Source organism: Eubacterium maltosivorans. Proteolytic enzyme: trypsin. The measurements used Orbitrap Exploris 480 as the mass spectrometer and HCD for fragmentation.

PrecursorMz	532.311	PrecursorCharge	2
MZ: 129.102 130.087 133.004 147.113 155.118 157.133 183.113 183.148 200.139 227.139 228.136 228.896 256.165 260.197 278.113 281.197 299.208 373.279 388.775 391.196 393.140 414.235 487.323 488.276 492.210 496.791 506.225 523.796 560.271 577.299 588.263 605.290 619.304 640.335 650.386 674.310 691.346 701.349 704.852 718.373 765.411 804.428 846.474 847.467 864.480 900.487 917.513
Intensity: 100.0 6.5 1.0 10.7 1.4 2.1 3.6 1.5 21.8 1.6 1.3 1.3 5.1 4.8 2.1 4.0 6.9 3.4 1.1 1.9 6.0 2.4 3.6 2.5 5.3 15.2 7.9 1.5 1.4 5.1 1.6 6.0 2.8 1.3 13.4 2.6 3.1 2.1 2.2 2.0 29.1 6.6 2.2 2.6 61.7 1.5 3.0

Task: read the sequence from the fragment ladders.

The neutral mass of the precursor (m/z 532.311, 2+) is 1062.607 Da.

y ions, from the C-terminus, starting at water plus a proton (19.018):
y1 147.113: +128.095 = K
y2 260.197: +113.084 = L/I
y3 373.279: +113.082 = L/I
y4 487.323: +114.044 = N
y5 650.386: +163.063 = Y
y6 765.411: +115.025 = D
y7 864.480: +99.069 = V
Subtract the last y ion from the whole peptide (MH+): 199.13 = a gap, perhaps A + K

b ions read from the N-terminal end; the starting point is a proton (1.007):
b2 200.139: +199.132 = a gap, perhaps A + K
b3 299.208: +99.069 = V
b4 414.235: +115.027 = D
b5 577.299: +163.064 = Y
b6 691.346: +114.047 = N
b7 804.428: +113.082 = L/I
b8 917.513: +113.085 = L/I
Mass difference, last b ion to MH+ minus H2O: 128.09 = K

So far the sequence reads [199.132 Da]VDYNLLK, with masses in place of the unread parts. L is written for L/I.

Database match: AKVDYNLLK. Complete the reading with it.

The gap of 199.132 is AK, calculated 199.132.
Whole peptide: calculated 1062.607 Da, measured 1062.607.

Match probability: 99%
Annotation: y1 (147.113); y2 (260.197); y3 (373.279); y4 (487.323); y5 (650.386); y6 (765.411); y7 (864.480); y8++ (496.791); b2 (200.139); b3 (299.208); b4 (414.235); b5 (577.299); b6 (691.346); b7 (804.428); b8 (917.513); y1-H2O (129.102); y1-NH3 (130.087); y7-H2O (846.474); y7-NH3 (847.467); y8-NH3++ (488.276); b2-NH3 (183.113); b3-H2O (281.197); b5-NH3 (560.271); b6-NH3 (674.310); b8-NH3 (900.487); precursor-NH3++ (523.796); NL internal (228.136); YN internal (278.113); YNL internal (391.196); DYN internal (393.140); VDYN internal (492.210); DYNL internal (506.225)